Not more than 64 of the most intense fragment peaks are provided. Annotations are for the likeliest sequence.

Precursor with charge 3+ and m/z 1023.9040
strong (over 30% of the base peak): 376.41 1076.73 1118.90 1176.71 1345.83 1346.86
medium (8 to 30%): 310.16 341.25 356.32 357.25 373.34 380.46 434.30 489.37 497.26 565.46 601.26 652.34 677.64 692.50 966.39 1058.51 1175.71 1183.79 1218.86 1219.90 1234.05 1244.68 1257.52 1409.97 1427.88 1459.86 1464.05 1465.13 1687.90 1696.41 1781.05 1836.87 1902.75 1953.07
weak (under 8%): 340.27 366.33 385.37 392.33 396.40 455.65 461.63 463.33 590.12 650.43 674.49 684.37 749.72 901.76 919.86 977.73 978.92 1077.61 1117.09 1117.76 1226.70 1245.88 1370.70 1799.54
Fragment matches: 677.64 [y3 +LLK(+304.21)]; 1117.76 [y7]; 1218.86 [y8 +T]; 1464.05 [y11 +SSA]; 376.41 [b1 +(+304.21)-A]; 489.37 [b2 +L]; 1175.71 [b8]; 1345.83 [b10 +GL]; 1459.86 [b11 +N]; 1781.05 [b14 +FSS]; 1953.07 [b16 +AT]; 434.30 [y1-NH3]; 901.76 [y5-H2O]; 1244.68 [b21-H2O 2+]; 1346.86 [b10 iso1]
Best candidate: (+304.21)-ALPDM(+15.99)EVVGLNFSSATTPELLLK(+304.21)
Confidence in the match: 0.99
Mods: an iTRAQ 8-plex tag on the N-terminus, oxidation on M5 and an iTRAQ 8-plex tag on K23
Chemical formula: C124[13C]14H229N31[15N]2O42S
Precursor mass error: -0.9 ppm
Intensity explained: 37%
Backbone bonds with an ion: 10 of 22
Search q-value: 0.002
Measured neutral mass: 3068.690 Da
Stretches of unproven order: P3-V8, G9-L10, T17-L20, L21-K23

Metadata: Sampled organism(s): Rattus rattus. Recorded for this sample: material: INS-1E insulinoma cells; strain: INS-1E. Digestion enzyme: trypsin. Precursors were fragmented using CID; instrument: LTQ Orbitrap Velos. Low-resolution MS/MS; allow 0.5 m/z on fragment masses.